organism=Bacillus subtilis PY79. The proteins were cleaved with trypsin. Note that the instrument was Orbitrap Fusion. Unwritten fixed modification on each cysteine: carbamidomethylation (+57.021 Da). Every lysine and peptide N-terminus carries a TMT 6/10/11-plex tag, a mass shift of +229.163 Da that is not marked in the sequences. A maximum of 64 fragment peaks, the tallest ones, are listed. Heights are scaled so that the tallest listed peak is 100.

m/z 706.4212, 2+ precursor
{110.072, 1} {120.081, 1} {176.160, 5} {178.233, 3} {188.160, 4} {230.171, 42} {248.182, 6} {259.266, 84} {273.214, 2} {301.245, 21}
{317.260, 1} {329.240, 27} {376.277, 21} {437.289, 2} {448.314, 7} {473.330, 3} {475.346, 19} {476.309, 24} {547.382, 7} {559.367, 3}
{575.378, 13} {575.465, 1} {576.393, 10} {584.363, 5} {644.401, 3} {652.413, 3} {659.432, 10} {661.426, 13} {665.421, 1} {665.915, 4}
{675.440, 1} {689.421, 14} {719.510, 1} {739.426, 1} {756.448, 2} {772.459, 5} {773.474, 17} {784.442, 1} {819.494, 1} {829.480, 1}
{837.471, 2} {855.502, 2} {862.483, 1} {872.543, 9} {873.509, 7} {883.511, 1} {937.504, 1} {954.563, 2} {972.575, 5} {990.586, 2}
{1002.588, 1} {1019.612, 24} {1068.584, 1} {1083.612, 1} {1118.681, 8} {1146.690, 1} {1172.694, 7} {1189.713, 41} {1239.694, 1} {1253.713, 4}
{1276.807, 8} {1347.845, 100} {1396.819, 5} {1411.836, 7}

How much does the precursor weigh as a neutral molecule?
(m/z − 1.00728) × 2 = 1410.828 Da.

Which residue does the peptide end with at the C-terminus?
K = lysine.

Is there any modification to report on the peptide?
Yes, it bears oxidation on M5.

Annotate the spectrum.
y1 376.277
y2 475.346
y3 576.393
y5 837.471
y7 1083.612
b1 329.240
b2 476.309
b3 575.378
b4 689.421
b6 937.504
y3-NH3 559.367
y4-CH4SO 659.432
y5-CH4SO 773.474
y6-CH4SO 872.543
y7-CH4SO 1019.612
b5-CH4SO 772.459
b6-CH4SO 873.509
b7-CH4SO 972.575
a1 301.245
a2 448.314
a3 547.382
a4 661.426
prec 1411.836
immonium F 120.081
cleaved tag 230.171

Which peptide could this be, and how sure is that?
VFVNM(ox)TVK
Confidence in the match: almost certain

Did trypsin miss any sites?
The peptide contains none.

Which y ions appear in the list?
y1, y2, y3, y5 and y7.

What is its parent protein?
Signal peptidase I S (sipS, P28628), residues 54 to 61.